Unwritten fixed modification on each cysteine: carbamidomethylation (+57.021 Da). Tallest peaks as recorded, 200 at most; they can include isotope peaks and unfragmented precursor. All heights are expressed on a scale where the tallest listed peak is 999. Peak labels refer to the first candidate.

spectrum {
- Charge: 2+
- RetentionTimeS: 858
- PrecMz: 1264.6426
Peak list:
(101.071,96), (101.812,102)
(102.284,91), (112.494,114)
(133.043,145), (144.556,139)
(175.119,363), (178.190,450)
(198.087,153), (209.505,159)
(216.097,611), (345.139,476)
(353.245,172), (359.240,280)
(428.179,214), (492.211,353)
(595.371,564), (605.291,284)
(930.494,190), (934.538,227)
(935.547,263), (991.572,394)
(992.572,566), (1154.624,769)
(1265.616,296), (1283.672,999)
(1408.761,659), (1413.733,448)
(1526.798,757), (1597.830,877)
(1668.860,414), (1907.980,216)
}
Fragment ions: 101.071: Q immonium, 175.119: y(1), 198.087: b(2)-H2O, 216.097: b(2), 345.139: b(3), 359.240: y(3), 492.211: b(4), 595.371: y(5), 605.291: b(5), 934.538: y(8), 935.547: y(8) 13C, 991.572: y(9), 1154.624: y(10), 1283.672: y(11)
What it could be: {"NTEFLQQAALEEYGPELHVALR": "99%"}
PTMs: none; Chemical formula: C113H174N30O36; Calculated mass: 2527.2707 Da; Mass error: -0.0 ppm; Explained intensity: 49%; Cleavages seen: 11 of 21; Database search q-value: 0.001; Neutral mass: 2527.271 Da; Order not shown by the fragments: N1-T2, Q6-E11, P15-L17, H18-V19, A20-L21

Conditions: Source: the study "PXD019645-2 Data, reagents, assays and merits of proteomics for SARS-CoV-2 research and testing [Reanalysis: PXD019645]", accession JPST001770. Digestion: trypsin. Run on Orbitrap Fusion Lumos.